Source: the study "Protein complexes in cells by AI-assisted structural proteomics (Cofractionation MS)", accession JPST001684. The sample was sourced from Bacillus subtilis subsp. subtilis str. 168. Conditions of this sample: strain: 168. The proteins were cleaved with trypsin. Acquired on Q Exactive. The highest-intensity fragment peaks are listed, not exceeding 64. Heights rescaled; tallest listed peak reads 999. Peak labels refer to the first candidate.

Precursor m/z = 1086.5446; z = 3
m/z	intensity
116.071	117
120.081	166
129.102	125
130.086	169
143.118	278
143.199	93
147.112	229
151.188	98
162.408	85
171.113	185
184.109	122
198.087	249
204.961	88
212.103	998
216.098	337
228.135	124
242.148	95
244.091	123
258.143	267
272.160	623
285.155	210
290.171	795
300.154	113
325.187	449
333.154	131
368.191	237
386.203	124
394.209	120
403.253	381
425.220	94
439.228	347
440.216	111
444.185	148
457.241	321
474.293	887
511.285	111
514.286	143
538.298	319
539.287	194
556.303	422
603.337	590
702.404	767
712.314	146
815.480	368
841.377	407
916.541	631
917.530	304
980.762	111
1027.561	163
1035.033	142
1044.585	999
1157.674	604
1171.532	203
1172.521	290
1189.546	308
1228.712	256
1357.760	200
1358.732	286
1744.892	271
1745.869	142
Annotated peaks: 120.081 = immonium F; 129.102 = y1-H2O; 130.086 = y1-NH3; 143.118 = a2; 147.112 = y1; 171.113 = b2; 184.109 = internal-PN-CO; 198.087 = internal-NT-H2O; 212.103 = internal-PN; 216.098 = internal-NT; 228.135 = internal-LN; 242.148 = internal-LQ; 244.091 = internal-NE; 258.143 = internal-LGS; 272.160 = y2-H2O; 285.155 = b3; 290.171 = y2; 300.154 = internal-VEA; 325.187 = internal-PNL; 333.154 = internal-GGFA; 368.191 = b4-H2O; 386.203 = b4; 403.253 = y3; 439.228 = b5-H2O; 440.216 = b5-NH3; 457.241 = b5; 474.293 = y4; 514.286 = y9-NH3++; 538.298 = b6-H2O; 539.287 = b6-NH3; 556.303 = b6; 603.337 = y5; 702.404 = y6; 815.480 = y7; 916.541 = y8; 1027.561 = y9-NH3; 1035.033 = y19++; 1044.585 = y9; 1157.674 = y10; 1171.532 = b13-H2O; 1172.521 = b13-NH3; 1189.546 = b13; 1228.712 = y11; 1357.760 = y12; 1744.892 = y16
Putative peptide: GLNTAVGDEGGFAPNLGSNEEALQTIVEAIE[+14.0157]K, 0.90
Modified residues: methylation on E31 | Error: +0.6 ppm | Matched intensity: 87% | Taxon: Bacillus subtilis | Observed mass: 3256.612 Da | Residues whose order the peaks leave open: G1-L2, G7-A13, P14-L16, G17-E20